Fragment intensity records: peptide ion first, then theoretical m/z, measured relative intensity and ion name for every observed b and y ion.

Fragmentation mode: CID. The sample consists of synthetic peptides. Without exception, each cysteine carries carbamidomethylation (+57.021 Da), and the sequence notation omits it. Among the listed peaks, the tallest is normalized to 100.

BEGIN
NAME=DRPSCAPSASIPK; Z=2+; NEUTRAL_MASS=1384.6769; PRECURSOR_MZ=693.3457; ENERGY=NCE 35
m/z,intensité,attribution
244.166,27,y2
272.135,4,b2
344.148,1,b6++
350.205,1,y7++
357.250,1,y3
369.188,1,b3
392.674,1,b7++
436.190,1,b8++
444.282,2,y4
456.220,1,b4
471.709,1,b9++
509.255,1,y10++
515.225,5,b10++
515.319,5,y5
557.782,3,y11++
571.767,2,b11++
602.351,1,y6
616.251,1,b5
620.293,1,b12++
635.832,67,y12++
687.288,2,b6
699.404,1,y7
770.441,1,y8
784.341,1,b7
871.373,3,b8
930.471,1,y9
942.410,4,b9
1017.503,1,y10
1029.442,10,b10
1114.556,24,y11
1142.526,100,b11
1239.579,1,b12
1270.657,1,y12
END

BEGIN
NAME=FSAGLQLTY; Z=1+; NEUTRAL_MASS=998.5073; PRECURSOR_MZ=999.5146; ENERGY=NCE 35
m/z,intensité,attribution
283.129,1,y2
306.145,1,b3
363.166,2,b4
396.213,1,y3
476.250,10,b5
524.271,19,y4
604.309,39,b6
637.356,3,y5
694.377,4,y6
717.393,68,b7
765.414,27,y7
818.441,100,b8
852.446,5,y8
END

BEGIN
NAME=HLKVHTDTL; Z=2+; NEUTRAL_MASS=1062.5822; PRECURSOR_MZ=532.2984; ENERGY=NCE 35
m/z,intensité,attribution
233.150,11,y2
251.150,59,b2
308.190,2,b5++
343.179,1,y6++
348.177,3,y3
358.714,9,b6++
379.245,5,b3
407.227,20,y7++
416.227,100,b7++
449.224,14,y4
463.769,9,y8++
466.751,100,b8++
478.314,8,b4
586.283,16,y5
615.373,22,b5
685.352,12,y6
716.420,6,b6
813.446,68,y7
831.447,13,b7
926.531,24,y8
932.495,1,b8
END

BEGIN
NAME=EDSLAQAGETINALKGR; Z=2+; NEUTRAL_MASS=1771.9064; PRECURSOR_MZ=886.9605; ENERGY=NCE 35
m/z,intensité,attribution
332.109,2,b3
360.235,12,y3
436.769,1,y8++
445.193,2,b4
473.319,11,y4
501.291,1,y9++
516.230,7,b5
529.801,1,y10++
544.357,11,y5
565.320,6,y11++
629.349,12,y12++
644.289,6,b6
658.399,31,y6
664.868,25,y13++
715.326,8,b7
721.410,10,y14++
764.926,100,y15++
771.394,15,b15++
771.484,15,y7
772.347,9,b8
822.439,12,y16++
872.531,37,y8
901.390,2,b9
1001.574,14,y9
1002.437,12,b10
1058.595,88,y10
1115.521,2,b11
1129.632,67,y11
1229.564,3,b12
1257.691,29,y12
1300.602,4,b13
1328.728,18,y13
1413.686,3,b14
1441.812,1,y14
1541.781,2,b15
1598.802,1,b16
1643.871,1,y16
END

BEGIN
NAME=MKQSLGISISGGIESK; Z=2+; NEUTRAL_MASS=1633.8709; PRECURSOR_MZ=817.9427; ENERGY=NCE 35
m/z,intensité,attribution
234.145,1,y2
260.143,12,b2
363.187,5,y3
388.201,11,b3
423.231,1,b8++
439.235,4,y9++
475.233,5,b4
476.271,6,y4
523.289,3,b10++
524.288,6,y11++
533.293,6,y5
580.311,2,b12++
588.317,31,b5
590.314,23,y6
624.346,4,y13++
645.339,17,b6
677.346,44,y7
688.375,15,y14++
701.374,7,b14++
752.422,22,y15++
758.423,53,b7
790.430,70,y8
845.455,7,b8
877.463,75,y9
958.539,19,b9
990.547,23,y10
1045.571,12,b10
1047.568,100,y11
1102.593,5,b11
1159.614,4,b12
1160.652,24,y12
1247.684,39,y13
1272.698,11,b13
1375.743,36,y14
1401.741,17,b14
1488.773,11,b15
1503.838,1,y15
END